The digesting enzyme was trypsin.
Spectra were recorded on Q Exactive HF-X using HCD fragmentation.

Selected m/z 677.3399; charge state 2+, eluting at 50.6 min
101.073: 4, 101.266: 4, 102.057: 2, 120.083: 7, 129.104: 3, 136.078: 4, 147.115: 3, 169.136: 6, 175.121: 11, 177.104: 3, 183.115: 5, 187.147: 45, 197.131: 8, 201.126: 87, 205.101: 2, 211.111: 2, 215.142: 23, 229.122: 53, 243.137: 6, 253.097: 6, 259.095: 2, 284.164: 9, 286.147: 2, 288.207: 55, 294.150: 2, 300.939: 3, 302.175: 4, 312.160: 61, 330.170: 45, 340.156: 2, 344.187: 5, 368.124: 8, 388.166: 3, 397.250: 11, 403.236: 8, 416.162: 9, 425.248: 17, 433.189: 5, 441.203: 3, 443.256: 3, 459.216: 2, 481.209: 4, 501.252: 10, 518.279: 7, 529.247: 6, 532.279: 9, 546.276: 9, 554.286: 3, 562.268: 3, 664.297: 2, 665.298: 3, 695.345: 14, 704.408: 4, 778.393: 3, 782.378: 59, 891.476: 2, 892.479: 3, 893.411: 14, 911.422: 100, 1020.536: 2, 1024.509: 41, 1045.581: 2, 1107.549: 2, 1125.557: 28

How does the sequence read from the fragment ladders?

At charge 2+, a precursor m/z of 677.3399 gives a neutral mass of 1352.665 Da.

y fragments, read from the C-terminus, starting with one water and one proton (19.018):
y1 175.121: +156.103 = R
y2 288.207: +113.086 = L/I
y3 403.236: +115.029 = D
y4 532.279: +129.043 = E
y5 695.345: +163.066 = Y
y6 782.378: +87.033 = S
y7 911.422: +129.044 = E
y8 1024.509: +113.087 = L/I
y9 1125.557: +101.048 = T
Remainder from the last y ion to MH+: 228.12 = perhaps D + L/I, or E + V (order unknown)

b ladder (N-terminus first), start = proton (1.007):
b2 229.122: +228.115 = perhaps D + L/I, or E + V (order unknown)
b3 330.170: +101.048 = T
b4 443.256: +113.086 = L/I

That gives {228.115}TLESYEDLR; these steps do not settle the rest. Leu and Ile weigh the same, so both are written L.

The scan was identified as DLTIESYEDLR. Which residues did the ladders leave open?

The gap of 228.115 is DL, calculated 228.111.
Its calculated mass is 1352.646 Da, and the precursor gives 1352.665.

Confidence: firm
Fragment ions: 175.121 y1 | 288.207 y2 | 403.236 y3 | 532.279 y4 | 695.345 y5 | 782.378 y6 | 911.422 y7 | 1024.509 y8 | 1125.557 y9 | 229.122 b2 | 330.170 b3 | 443.256 b4 | 893.411 y7-H2O | 1107.549 y9-H2O | 211.111 b2-H2O | 312.160 b3-H2O | 425.248 b4-H2O | 554.286 b5-H2O | 201.126 a2 | 302.175 a3 | 187.147 internal-LT-CO | 197.131 internal-LT-H2O | 215.142 internal-LT | 243.137 internal-IE | 344.187 internal-TIE | 102.057 imm. E | 136.078 imm. Y